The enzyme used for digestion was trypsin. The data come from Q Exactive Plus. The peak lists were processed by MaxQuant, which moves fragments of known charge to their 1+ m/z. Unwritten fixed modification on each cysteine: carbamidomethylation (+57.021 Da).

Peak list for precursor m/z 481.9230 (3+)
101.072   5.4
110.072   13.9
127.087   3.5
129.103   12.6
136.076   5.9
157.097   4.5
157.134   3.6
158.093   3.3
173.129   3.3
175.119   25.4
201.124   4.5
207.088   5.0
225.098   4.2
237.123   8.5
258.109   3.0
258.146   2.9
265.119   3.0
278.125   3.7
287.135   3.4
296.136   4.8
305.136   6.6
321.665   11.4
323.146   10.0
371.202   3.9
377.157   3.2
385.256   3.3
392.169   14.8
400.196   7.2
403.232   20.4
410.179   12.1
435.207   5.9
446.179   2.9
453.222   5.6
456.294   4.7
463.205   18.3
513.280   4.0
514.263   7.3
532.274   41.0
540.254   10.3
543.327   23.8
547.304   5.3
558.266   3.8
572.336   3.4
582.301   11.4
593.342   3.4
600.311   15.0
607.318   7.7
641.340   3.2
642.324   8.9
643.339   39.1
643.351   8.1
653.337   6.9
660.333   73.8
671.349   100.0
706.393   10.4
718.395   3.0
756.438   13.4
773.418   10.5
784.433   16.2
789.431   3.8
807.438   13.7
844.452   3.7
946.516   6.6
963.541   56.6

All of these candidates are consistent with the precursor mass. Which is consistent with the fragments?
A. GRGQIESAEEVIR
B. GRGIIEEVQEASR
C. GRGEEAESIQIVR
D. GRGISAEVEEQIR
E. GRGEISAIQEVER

E
b and y ions matched in the spectrum: 2 for A, 1 for B, 3 for C, 3 for D and 11 for E.

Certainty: 0.99
Peak labels: imm Q = 101.072; y1-17 = 158.093; internal-IS-28 = 173.129; y1 = 175.119; internal-IS = 201.124; internal-QE = 258.109; y2-17 = 287.135; y5-18^2 = 321.665; b4 = 400.196; y3 = 403.232; b5 = 513.280; y4-18 = 514.263; y4 = 532.274; b6-18 = 582.301; b6 = 600.311; y5-18 = 642.324; a7 = 643.351; b7-18 = 653.337; y5 = 660.333; b7 = 671.349; a8 = 756.438; y6 = 773.418; b8 = 784.433; y7 = 844.452